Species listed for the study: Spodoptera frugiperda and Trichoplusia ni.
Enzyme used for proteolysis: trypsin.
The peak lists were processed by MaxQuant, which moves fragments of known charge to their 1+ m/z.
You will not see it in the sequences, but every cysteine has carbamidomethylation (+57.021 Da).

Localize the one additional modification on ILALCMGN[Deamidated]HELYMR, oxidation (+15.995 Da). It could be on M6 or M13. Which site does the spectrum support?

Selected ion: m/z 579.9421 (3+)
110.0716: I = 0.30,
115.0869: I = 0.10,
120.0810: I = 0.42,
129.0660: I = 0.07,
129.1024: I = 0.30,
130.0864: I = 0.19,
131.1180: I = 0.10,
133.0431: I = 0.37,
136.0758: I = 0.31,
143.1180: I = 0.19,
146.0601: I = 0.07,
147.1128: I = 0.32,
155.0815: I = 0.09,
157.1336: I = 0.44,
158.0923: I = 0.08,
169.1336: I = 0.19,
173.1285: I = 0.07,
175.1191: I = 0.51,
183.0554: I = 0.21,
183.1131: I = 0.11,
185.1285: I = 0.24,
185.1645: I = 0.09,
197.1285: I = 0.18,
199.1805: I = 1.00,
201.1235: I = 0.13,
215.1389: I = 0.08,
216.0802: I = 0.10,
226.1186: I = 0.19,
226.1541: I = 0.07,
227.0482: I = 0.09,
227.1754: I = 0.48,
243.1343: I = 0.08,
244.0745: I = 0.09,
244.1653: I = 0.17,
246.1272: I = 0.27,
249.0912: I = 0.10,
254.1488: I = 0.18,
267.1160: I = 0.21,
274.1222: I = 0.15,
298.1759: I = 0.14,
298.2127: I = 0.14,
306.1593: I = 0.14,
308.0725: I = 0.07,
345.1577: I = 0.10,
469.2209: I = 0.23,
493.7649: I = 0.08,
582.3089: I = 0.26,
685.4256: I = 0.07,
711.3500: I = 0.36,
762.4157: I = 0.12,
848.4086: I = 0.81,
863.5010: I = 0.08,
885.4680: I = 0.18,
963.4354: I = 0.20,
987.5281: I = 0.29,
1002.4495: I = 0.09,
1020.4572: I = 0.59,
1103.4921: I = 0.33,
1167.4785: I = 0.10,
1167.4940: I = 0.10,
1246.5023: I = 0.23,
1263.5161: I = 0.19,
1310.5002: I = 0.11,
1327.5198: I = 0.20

Localized to M6: ILALCM[Oxidation]GN[Deamidated]HELYMR. ion(s): y5+ at 711.3500, y6+ at 848.4086 and y8+ at 1020.4572 | fits: M6 | does not fit: M13.

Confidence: 99%
Assigned peaks: 110.0716 is imm H, 133.0431 is imm C(cam), 136.0758 is imm Y, 157.1336 is int. LA-CO, 158.0923 is y1-NH3+, 175.1191 is y1+, 185.1285 is int. LA, 199.1805 is a2+, 215.1389 is int. EL-CO, 227.1754 is b2+, 243.1343 is int. EL, 246.1272 is int. LC-CO, 274.1222 is int. LC, 298.2127 is b3+, 306.1593 is y2+, 308.0725 is int. CM[Oxidation], 345.1577 is int. ALC, 469.2209 is y3+, 582.3089 is y4+, 711.3500 is y5+, 848.4086 is y6+, 963.4354 is y7+, 1002.4495 is y8-H2O+, 1020.4572 is y8+, 1103.4921 is y9-CH4SO+, 1167.4940 is y9+, 1310.5002 is y10-NH3+, 1327.5198 is y10+